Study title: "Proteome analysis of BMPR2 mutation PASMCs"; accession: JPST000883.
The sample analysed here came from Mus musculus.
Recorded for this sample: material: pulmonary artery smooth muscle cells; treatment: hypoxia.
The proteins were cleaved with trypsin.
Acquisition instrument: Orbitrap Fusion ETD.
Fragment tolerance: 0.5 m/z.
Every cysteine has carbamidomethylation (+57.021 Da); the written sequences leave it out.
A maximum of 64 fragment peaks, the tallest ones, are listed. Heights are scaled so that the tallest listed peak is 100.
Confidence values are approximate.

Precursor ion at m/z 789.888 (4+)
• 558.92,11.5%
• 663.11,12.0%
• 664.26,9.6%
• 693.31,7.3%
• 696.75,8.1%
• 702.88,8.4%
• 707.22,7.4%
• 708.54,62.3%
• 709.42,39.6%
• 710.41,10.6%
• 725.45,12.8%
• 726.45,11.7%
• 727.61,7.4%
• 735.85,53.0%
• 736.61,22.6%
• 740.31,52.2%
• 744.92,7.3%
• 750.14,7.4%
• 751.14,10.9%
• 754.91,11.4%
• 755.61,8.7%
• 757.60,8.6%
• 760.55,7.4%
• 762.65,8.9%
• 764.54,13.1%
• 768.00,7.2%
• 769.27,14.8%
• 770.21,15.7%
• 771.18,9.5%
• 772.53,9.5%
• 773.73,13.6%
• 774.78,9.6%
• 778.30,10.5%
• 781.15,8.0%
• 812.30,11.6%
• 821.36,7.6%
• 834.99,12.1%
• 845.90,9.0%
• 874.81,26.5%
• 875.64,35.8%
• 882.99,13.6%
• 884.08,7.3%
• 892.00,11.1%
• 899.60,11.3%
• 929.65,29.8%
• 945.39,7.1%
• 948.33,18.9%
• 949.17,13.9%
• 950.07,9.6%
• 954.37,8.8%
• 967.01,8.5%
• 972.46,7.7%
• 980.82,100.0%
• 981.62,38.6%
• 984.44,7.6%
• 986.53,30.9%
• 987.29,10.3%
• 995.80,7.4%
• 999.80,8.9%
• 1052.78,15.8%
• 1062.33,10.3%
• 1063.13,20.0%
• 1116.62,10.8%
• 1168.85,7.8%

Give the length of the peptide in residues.
27 residues long.

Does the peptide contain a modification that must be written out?
Nope.

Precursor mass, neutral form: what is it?
Neutral mass = 4 × (m/z − 1.00728) = 3155.523 Da.

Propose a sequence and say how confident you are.
CGPGYSTPLEAMKGPREEIVYLPCIYR
Conf.: secure, 99%

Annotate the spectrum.
696.75 [b13^2] | 708.54 [y5] | 725.45 [b14^2] | 821.36 [y6] | 882.99 [y14^2] | 980.82 [b18^2 or y25^3] | 984.44 [y7] | 1062.33 [b10]

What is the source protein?
Methanethiol oxidase (Selenbp1, P17563), residues 8 to 34.